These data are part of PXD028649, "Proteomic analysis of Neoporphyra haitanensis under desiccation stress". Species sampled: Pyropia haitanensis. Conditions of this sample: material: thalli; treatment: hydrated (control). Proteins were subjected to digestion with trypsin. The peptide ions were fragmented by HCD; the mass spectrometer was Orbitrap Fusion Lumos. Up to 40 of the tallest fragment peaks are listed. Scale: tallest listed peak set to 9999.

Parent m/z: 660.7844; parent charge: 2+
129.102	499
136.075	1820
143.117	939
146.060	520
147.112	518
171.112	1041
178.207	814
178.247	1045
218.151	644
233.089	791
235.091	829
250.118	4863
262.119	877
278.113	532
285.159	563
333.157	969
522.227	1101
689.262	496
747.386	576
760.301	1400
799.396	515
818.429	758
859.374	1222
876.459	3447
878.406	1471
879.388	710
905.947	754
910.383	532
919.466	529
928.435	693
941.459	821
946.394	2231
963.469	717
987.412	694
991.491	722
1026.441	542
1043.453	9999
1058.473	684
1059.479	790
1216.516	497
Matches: none found
Precursor neutral mass: 1319.554 Da